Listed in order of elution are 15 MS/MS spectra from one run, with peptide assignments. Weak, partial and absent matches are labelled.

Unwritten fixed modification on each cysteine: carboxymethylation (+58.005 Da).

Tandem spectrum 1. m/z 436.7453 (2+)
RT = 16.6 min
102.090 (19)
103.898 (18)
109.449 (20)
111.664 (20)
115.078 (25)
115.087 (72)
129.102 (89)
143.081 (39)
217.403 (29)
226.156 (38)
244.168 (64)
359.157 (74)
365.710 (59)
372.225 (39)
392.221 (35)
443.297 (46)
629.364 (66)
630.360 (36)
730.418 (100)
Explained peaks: a2 (115.09), y1-H2O (129.10), b2 (143.08), y2-H2O (226.16), y2 (244.17), int(ATGE) (359.16), y7(2+) (365.71), y8-H2O(2+) (392.22), y4 (443.30), y6 (629.36), y7 (730.42)
Ranking:
  AATGEAKPK - near certain, 99%
Intensity explained: 77%

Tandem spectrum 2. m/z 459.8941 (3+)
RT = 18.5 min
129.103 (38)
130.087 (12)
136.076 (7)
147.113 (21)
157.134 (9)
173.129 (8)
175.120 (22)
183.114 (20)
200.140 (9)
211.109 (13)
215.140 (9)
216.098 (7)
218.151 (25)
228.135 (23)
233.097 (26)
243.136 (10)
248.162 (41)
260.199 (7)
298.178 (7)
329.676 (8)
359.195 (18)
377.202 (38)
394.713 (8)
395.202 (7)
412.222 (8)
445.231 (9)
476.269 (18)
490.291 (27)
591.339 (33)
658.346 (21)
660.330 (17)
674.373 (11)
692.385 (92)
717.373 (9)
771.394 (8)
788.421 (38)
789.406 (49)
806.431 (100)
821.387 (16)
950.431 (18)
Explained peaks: a2 (157.13), y1 (175.12), y3 (377.20), y4 (476.27), y7 (821.39), y8 (950.43)
Ranking:
  LADKEESEVAMR - very likely, 90%
Intensity explained: 14%

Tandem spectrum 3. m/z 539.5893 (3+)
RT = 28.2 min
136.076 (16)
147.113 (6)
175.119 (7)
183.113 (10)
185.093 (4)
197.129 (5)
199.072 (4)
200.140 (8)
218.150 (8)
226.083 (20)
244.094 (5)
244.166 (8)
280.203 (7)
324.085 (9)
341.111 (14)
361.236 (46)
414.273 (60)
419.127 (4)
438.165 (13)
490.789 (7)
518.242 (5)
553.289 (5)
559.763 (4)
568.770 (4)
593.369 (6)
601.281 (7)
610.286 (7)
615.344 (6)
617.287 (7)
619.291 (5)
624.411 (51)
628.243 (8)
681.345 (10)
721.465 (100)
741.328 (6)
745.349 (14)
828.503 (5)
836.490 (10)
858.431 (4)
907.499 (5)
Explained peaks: y1 (175.12), a2 (200.14), y5 (617.29), b5-H2O (628.24), y6-CH4SO (681.35), b6-H2O (741.33), y6 (745.35), y7 (858.43)
Ranking:
  QVCEQLIQSHM[+15.9949]AR - very likely, 90%
Intensity explained: 12%
Apparently also in the isolation window: ENDPPIPVAK (2+, m/z 540.29): y1 (147.11), y2 (218.15), b2 (244.09), y4 (414.27), y6 (624.41), y7 (721.47), y8 (836.49)

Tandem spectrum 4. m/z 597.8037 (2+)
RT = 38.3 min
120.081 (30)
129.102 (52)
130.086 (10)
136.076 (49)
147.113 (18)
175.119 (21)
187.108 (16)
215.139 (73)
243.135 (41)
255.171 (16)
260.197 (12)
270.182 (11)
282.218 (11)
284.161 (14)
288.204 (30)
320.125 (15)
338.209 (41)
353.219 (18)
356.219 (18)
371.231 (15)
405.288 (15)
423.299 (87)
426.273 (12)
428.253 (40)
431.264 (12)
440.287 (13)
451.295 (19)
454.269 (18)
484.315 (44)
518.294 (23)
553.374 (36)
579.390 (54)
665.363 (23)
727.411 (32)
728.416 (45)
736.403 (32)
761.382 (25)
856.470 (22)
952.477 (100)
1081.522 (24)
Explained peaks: immonium F (120.08), y1-H2O (129.10), y1-NH3 (130.09), y1 (147.11), a2 (215.14), b2 (243.14), y4 (431.26), y5 (518.29), y6 (665.36), y7 (736.40), y9 (952.48), y10 (1081.52)
Ranking:
  IESEAFSGLNK - near certain, 98%
Intensity explained: 37%

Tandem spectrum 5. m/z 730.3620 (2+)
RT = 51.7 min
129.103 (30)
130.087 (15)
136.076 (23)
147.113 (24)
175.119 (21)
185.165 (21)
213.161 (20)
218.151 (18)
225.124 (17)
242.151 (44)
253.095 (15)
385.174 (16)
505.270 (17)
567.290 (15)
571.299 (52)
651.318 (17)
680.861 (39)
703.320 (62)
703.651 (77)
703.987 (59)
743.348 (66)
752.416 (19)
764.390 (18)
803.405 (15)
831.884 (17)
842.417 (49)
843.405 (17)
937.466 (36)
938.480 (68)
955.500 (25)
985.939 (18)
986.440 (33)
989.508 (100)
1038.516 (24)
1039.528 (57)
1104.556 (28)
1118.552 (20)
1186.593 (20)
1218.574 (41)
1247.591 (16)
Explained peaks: y1 (175.12), b2-NH3 (225.12), b2 (242.15), y5 (651.32), y6 (764.39), y8 (989.51), y10 (1218.57)
Ranking:
  LQNDPQLEAEFR - very likely, 90%
Intensity explained: 20%

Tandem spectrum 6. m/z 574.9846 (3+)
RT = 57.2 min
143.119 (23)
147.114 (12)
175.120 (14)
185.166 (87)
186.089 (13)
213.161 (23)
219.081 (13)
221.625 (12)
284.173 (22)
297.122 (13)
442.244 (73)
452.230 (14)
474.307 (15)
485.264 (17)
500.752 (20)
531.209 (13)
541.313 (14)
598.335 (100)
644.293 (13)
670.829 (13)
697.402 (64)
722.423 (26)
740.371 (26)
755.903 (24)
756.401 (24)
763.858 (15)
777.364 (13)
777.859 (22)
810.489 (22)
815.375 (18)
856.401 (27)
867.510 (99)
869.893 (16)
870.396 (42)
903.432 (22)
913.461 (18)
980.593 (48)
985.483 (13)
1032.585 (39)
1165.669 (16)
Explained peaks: y1 (147.11), a2 (185.17), int(GQ) (186.09), b2 (213.16), y2 (284.17), y5 (541.31), y6 (598.34), y7 (697.40), y15(2+) (755.90), y15(2+) M+1 (756.40), y8 (810.49), y9 (867.51), b9 (913.46), y10 (980.59), y12 (1165.67)
Ranking:
  VLDTEGQLGLVGSGLHK - near certain, 99%
Intensity explained: 52%

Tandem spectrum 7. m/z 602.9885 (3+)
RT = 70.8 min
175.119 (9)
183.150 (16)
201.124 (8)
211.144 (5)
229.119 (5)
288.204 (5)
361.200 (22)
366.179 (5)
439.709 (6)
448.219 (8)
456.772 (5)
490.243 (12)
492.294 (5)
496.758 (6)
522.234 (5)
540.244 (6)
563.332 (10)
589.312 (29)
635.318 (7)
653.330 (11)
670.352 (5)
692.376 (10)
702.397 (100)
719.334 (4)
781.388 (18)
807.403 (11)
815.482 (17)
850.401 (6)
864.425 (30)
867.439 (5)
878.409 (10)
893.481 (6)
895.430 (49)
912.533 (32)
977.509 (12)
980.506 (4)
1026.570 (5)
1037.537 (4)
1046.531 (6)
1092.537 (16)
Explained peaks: y1 (175.12), int(PI-CO) (183.15), a2 (201.12), int(PI) (211.14), b2 (229.12), y2 (361.20), b3 (366.18), b8-NH3(2+) (439.71), b8(2+) (448.22), y7(2+) (456.77), y3 (490.24), b5-H2O (522.23), b5 (540.24), y4 (589.31), b6-H2O (635.32), b6 (653.33), y5 (702.40), b7 (781.39), y6 (815.48), a8 (867.44), b8-NH3 (878.41), b8 (895.43), y7 (912.53), y8 (1026.57)
Ranking:
  VEHSSLQNPILVEWR - near certain, 99%
Intensity explained: 74%

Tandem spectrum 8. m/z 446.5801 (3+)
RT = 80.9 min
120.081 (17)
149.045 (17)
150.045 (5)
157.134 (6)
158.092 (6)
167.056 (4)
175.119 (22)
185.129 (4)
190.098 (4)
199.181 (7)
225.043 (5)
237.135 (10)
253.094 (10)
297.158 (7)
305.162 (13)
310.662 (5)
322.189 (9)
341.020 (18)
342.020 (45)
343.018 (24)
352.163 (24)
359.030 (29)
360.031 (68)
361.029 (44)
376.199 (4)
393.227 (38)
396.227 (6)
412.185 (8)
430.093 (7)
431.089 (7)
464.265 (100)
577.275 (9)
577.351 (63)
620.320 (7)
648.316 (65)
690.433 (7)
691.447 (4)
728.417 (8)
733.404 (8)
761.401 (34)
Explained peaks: immonium F (120.08), int(AL-CO) (157.13), y1-NH3 (158.09), y1 (175.12), int(AL) (185.13), b2 (237.14), int(HD) (253.09), int(PAGA) (297.16), y2-NH3 (305.16), y2 (322.19), b3 (352.16), y3-NH3 (376.20), y3 (393.23), y4 (464.27), b6 (577.28), y5 (577.35), a7 (620.32), b7 (648.32), y6 (690.43), a8 (733.40), b8 (761.40)
Ranking:
  VHDPAGALLAAFR - very likely, 90%
Intensity explained: 60%

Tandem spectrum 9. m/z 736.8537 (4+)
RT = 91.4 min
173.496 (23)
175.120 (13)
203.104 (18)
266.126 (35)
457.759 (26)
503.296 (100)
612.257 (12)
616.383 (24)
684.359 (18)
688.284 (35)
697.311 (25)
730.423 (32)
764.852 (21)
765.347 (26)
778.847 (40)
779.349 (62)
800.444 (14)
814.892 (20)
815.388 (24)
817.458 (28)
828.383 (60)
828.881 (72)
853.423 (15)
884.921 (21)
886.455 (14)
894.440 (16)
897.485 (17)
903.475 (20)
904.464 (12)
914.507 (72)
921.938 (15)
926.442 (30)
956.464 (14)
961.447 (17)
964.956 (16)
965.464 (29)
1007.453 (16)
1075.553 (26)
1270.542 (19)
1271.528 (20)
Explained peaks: y1 (175.12), b3 (266.13), y9(2+) (457.76), y5 (503.30), b10(2+) (612.26), y6 (616.38), b12(2+) (697.31), y7 (730.42), b13(2+) (778.85), b13(2+) M+1 (779.35), y8 (817.46), b14(2+) (828.38), b14(2+) M+1 (828.88), b15(2+) (884.92), y9-NH3 (897.49), y9 (914.51), b16-H2O(2+) (926.44)
Ranking:
  AGHPFM[+15.9949]WNEHLGYVLTCPSNLGTGLR - very likely, 90%
Intensity explained: 60%

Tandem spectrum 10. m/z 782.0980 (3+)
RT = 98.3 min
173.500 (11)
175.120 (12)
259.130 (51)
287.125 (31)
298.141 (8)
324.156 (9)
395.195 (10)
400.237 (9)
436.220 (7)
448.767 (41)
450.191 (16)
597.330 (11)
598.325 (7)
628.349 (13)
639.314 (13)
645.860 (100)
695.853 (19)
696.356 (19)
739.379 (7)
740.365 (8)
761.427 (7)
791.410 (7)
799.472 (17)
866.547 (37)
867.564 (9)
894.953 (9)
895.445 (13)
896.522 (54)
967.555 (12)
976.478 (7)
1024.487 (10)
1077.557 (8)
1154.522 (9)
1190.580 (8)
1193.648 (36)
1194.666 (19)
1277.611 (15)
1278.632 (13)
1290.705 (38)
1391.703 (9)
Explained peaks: y1 (175.12), int(PEA) (298.14), int(PPE) (324.16), int(PPEA) (395.20), y7(2+) (400.24), b5-H2O (436.22), y8(2+) (448.77), y11(2+) (597.33), y12(2+) (645.86), y7 (799.47), y8 (896.52), y9 (967.56), y11 (1193.65), y12 (1290.71)
Ranking:
  EGAPVSIVVTTPPEAPPALETLR - very likely, 90%
Intensity explained: 49%
Source protein: Collagen alpha-1(VII) chain (COL7A1, A0A8D1EJ20)
Location: 852-874

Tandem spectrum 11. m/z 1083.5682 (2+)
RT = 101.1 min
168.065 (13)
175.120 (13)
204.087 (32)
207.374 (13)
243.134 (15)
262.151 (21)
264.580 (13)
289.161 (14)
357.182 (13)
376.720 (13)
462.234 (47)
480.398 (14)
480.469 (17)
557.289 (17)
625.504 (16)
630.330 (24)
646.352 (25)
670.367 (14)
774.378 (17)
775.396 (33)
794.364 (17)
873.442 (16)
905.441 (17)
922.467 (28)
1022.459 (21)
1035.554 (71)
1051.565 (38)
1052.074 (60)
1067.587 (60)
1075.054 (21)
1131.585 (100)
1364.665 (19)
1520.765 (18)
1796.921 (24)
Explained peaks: int(IE) (243.13), y4 (462.23), y10-H2O(2+) (557.29), y6 (646.35), b6 (775.40), b7-NH3 (905.44), b7 (922.47), b8 (1035.55), p-CH4SO(2+) (1051.57), p-CH4SO(2+) M+1 (1052.07), y10-CH4SO (1067.59), p-NH3(2+) (1075.05), y10 (1131.59), b12 (1520.77)
Ranking:
  KIEFEQFLPM[+15.9949]LQAISNNK - very likely, 90%
Intensity explained: 62%

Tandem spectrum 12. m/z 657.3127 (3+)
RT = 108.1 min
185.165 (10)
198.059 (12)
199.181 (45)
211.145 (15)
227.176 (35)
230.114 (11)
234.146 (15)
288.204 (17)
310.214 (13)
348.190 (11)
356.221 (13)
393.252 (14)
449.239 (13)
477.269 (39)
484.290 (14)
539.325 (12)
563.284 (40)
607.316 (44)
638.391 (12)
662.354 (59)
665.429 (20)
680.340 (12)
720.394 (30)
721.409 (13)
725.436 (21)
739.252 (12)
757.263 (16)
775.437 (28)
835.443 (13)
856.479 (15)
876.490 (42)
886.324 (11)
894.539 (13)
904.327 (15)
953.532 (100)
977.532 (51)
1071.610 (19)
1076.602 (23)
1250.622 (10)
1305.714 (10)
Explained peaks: y2 (234.15), y8(2+) (477.27), y4 (484.29), int(PMLQHI) (720.39), y6 (725.44), b6-H2O (739.25), b6 (757.26), y7 (856.48), b7-H2O (886.32), b7 (904.33), y8 (953.53)
Ranking:
  M[+15.9949]MDFDTFLPMLQHISK - toss-up, 50%
  MM[+15.9949]DFDTFLPMLQHISK - toss-up, 40%
Same sequence; the site is what is uncertain.

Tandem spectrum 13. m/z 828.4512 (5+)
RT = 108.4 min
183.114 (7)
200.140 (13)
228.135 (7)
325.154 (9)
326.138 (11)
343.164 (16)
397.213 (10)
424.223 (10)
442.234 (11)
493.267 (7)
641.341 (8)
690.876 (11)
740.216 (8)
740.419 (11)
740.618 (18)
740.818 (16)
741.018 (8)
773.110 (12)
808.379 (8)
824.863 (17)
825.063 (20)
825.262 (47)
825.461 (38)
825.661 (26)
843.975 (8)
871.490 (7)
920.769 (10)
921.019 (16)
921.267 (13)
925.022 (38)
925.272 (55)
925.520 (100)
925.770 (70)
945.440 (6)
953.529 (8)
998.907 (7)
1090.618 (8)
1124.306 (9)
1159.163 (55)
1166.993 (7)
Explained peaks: a2 (200.14), b2 (228.14), b3-H2O (325.15), b3-NH3 (326.14), b3 (343.16), b4-H2O (424.22), b4 (442.23), y5 (493.27), y22(3+) (773.11), y8 (808.38), p-H2O(5+) (824.86), p-NH3(5+) (825.06), p-NH3(5+) M+1 (825.26), p-NH3(5+) M+2 (825.46), p-NH3(5+) M+3 (825.66), y9 (945.44), y29(3+) (998.91), y32(3+) (1090.62), y33(3+) (1124.31), y22(2+) (1159.16), y34(3+) (1166.99)
Ranking:
  QVDVPTQTGAFGILASHVPTLQVLRPGLVVVHAEDGTTSK - very likely, 90%
Intensity explained: 45%

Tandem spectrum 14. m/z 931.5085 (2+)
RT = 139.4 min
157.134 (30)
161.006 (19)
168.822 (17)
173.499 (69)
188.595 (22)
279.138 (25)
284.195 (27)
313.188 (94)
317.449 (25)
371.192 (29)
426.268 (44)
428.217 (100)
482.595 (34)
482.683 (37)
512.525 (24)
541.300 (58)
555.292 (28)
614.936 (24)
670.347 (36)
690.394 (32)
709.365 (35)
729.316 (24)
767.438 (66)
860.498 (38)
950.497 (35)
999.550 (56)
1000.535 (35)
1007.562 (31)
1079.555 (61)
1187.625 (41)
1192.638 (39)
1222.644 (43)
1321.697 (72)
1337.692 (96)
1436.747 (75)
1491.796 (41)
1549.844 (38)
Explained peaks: a2 (157.13), b3 (313.19), b4 (426.27), y6 (690.39), y8 (860.50), y9 (1007.56), y11 (1222.64), y12 (1337.69), y13 (1436.75), y14 (1549.84)
Ranking:
  ALQLVDNTFGLLMEGLK - very likely, 90%
Intensity explained: 33%

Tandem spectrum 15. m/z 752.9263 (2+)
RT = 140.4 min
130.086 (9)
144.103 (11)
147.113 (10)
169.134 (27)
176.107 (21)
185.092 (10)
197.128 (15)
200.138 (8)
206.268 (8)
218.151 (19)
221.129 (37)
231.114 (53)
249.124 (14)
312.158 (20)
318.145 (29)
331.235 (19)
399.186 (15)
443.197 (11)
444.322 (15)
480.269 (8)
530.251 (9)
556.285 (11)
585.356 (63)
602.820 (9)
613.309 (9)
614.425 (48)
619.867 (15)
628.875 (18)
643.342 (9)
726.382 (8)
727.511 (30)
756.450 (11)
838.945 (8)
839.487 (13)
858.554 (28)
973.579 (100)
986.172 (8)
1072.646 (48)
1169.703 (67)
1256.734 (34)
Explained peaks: y1-NH3 (130.09), y1 (147.11), int(PV-CO) (169.13), int(SP) (185.09), int(PV) (197.13), y2-H2O (200.14), y2 (218.15), a2 (221.13), b2-H2O (231.11), b2 (249.12), int(PVD) (312.16), b3-H2O (318.15), y3 (331.24), int(PVDM) (443.20), y4 (444.32), int(PVDML) (556.29), y11(2+) (585.36), int(PVDMLG) (613.31), y6 (614.43), y12-H2O(2+) (619.87), y12(2+) (628.88), y7 (727.51), y8 (858.55), y9 (973.58), y10 (1072.65), y11 (1169.70), y12 (1256.73)
Ranking:
  FTSPVDMLGILLAK - near certain, 99%
Intensity explained: 85%

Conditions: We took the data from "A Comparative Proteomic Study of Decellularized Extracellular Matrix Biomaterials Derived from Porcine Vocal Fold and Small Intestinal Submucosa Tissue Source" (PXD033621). This one is from Sus scrofa. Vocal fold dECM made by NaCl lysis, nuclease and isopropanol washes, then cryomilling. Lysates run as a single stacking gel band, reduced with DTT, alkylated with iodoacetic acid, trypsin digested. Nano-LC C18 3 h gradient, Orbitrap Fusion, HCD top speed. Experimental condition: material: vocal fold; treatment: decellularized. The digesting enzyme was trypsin. For these measurements the instrument was Orbitrap Fusion.